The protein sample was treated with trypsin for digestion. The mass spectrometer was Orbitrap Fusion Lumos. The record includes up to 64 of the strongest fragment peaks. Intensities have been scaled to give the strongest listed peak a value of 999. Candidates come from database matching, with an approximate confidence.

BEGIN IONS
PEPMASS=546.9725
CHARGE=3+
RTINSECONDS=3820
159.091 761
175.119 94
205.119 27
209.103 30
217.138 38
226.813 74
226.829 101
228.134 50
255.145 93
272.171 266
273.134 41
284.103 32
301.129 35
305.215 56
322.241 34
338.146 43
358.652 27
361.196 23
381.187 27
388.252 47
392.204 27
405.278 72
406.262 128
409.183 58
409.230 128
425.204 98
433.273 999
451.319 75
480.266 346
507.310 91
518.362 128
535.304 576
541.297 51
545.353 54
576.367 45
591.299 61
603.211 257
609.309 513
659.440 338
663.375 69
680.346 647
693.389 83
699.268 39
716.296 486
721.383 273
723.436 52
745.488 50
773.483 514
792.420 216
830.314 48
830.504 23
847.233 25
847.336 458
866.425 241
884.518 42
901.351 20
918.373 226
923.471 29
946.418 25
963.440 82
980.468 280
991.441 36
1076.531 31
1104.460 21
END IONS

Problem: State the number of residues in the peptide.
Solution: It contains 11 residues.

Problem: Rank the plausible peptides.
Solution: [TMTpro]-QILNWAEAHPR
P(correct): 0.99

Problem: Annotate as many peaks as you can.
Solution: 159.091 imm(W); 175.119 y1; 205.119 y3^2+; 209.103 internal-AH; 228.134 internal-LN; 255.145 y2-17; 272.171 y2; 273.134 internal-NW-28; 301.129 internal-NW; 305.215 cleaved tag; 338.146 internal-EAH; 392.204 y3-17; 405.278 a1; 409.183 internal-AEAH; 409.230 y3; 425.204 y7-17^2+; 433.273 b1; 480.266 y4; 518.362 a2; 541.297 prec-17^3+; 591.299 y5-18; 609.309 y5; 659.440 b3; 680.346 y6; 745.488 a4; 773.483 b4; 866.425 y7; 963.440 y8-17; 980.468 y8; 1076.531 y9-17

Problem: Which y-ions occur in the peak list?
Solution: y1, y2, y3, y4, y5, y6, y7 and y8.

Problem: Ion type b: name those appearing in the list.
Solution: b1, b3 and b4.

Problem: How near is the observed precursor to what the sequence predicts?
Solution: The theoretical value, m/z 546.9727, yields a relative error of -0.4 ppm.